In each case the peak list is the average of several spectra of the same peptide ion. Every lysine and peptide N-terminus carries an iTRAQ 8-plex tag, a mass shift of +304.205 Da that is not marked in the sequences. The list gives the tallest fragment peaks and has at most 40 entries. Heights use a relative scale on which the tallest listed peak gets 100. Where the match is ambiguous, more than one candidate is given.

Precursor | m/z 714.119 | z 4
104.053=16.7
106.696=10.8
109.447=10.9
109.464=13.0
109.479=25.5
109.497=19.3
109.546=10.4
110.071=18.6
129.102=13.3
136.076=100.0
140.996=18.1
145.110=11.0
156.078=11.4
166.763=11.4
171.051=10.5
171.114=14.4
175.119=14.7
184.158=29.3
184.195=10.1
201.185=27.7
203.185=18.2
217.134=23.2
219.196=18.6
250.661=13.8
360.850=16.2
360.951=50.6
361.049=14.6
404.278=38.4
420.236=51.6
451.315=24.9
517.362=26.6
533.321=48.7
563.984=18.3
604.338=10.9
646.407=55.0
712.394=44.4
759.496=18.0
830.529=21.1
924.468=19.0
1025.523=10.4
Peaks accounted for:
mz,ion
175.119,y1 +R
712.394,y6
924.468,y8 +PD
1025.523,y9 +T
420.236,b1 +D
533.321,b2 +I
646.407,b3 +I
759.496,b4 +L
830.529,b5 +A
104.053,imm. M
110.071,imm. H
136.076,imm. Y
Candidate sequences:
  DIILAYMQNGEYLTPDHGFPVR | 90%
Modifications: only the fixed ones
Formula: C123[13C]7H197N32[15N]O37S
Intensity explained: 45%
Source protein: Nitrate reductase [NADH] 2 (NIA2, P11035)
Location: 278-299
Taxon: Arabidopsis thaliana
Stretches of unproven order: Y6-L13, P15-D16, H17-V21

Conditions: The sample originates from Arabidopsis thaliana. Spectra were acquired by HCD fragmentation.